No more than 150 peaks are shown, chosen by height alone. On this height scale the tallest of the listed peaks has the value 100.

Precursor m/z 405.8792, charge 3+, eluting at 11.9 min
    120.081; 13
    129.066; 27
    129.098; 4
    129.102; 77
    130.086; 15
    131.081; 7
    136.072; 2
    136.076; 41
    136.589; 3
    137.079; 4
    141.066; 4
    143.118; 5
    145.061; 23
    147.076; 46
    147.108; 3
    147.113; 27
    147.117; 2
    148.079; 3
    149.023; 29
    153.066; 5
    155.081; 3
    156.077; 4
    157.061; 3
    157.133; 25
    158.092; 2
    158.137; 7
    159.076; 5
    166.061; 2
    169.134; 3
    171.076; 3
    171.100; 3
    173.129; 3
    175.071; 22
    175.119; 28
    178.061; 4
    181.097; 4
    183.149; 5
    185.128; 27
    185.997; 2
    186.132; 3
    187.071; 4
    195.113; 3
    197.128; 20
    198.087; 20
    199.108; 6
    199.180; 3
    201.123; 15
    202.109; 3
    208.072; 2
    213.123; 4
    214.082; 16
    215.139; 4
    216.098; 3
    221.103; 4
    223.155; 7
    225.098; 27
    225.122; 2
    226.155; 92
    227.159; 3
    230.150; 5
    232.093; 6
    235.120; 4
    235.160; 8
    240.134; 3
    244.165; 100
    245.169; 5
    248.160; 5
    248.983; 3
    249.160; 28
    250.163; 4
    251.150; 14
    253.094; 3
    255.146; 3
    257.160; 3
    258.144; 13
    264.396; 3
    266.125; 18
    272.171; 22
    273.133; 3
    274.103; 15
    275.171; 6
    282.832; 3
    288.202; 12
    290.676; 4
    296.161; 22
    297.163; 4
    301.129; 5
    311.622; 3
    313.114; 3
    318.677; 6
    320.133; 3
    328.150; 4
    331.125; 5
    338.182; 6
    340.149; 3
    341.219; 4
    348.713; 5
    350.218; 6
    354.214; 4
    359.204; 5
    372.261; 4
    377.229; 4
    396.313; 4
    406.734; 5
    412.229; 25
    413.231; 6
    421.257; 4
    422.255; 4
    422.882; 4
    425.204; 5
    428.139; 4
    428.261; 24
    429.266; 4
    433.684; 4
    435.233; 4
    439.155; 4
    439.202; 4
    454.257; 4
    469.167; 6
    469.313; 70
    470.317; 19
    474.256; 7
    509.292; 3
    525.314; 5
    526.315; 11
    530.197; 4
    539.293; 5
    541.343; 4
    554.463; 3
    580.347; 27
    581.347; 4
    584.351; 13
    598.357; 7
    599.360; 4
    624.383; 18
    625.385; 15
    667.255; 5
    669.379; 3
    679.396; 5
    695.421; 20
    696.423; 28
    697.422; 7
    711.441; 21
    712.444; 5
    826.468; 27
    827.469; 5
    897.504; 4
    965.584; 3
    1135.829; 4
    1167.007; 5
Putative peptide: SSGSADLEPKPK
Match confidence: 99%
PTMs: none | Neutral mass: 1214.616 Da | Order not shown by the fragments: none
Peak identities:
129.102	y1-H2O
130.086	y1-NH3
147.076	a2
147.113	y1
157.061	b2-H2O
175.071	b2
198.087	int(GSA-H2O)
214.082	b3-H2O
216.098	int(GSA)
226.155	y2-H2O
227.159	y2-H2O 13C
232.093	b3
235.160	y4++
244.165	y2
245.169	y2 13C
274.103	int(SAD)
290.676	y5-H2O++
331.125	int(GSAD)
372.261	y3
469.313	y4
470.317	y4 13C
580.347	y5-H2O
581.347	y5-H2O 13C
598.357	y5
599.360	y5 13C
711.441	y6
712.444	y6 13C
826.468	y7
827.469	y7 13C
897.504	y8
Probably co-isolated: IAVLHQK, charge 2, m/z 404.76; its peaks: b2 185.128, y2 275.171, y3 412.229, y4 525.314, y5 624.383, y6 695.421

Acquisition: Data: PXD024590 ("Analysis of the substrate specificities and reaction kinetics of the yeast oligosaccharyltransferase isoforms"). Origin (species): Saccharomyces cerevisiae. Immunopurified OST complexes (Ost4-1D4 tag) digested by FASP with trypsin; for site occupancy, peptides deglycosylated with EndoH; C18 ZipTip desalting; nanoLC C18 on Q Exactive, HCD data-dependent MS/MS (400–2000 m/z for occupancy, 800–2000 m/z for glycoprofiling). Enzyme: trypsin. Fragmentation by HCD; spectra measured on Q Exactive.